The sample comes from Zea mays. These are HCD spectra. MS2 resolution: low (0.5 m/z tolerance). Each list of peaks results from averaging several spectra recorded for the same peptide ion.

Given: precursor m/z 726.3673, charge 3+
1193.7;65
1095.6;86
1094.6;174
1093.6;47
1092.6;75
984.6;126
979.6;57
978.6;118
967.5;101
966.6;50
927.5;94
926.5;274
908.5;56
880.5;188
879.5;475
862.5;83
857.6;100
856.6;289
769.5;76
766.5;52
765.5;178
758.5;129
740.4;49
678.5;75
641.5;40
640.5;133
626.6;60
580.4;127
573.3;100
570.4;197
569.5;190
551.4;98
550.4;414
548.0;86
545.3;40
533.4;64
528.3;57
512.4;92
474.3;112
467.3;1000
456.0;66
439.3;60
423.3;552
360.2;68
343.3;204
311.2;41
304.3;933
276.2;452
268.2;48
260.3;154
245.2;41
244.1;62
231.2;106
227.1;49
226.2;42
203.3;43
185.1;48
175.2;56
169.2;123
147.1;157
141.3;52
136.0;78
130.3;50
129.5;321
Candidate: IGAYHSEPAPAVQSEAPEPVK 98%
PTMs: none | Theoretical neutral mass: 2176.0800 Da
Marked peaks: y1 = 147.1; y3 = 343.3; y5 = 569.5; y6 = 640.5; y8 = 856.6; y9 = 984.6; y12++ = 626.6; b7 = 758.5; b9 = 926.5; b10++ = 512.4; b11 = 1094.6; b11++ = 548.0; b12 = 1193.7; y9-NH3 = 967.5; y10-H2O++ = 533.4; b7-H2O = 740.4; b9-H2O = 908.5; y6 iso1 = 641.5; y8 iso1 = 857.6; b9 iso1 = 927.5; b11 iso1 = 1095.6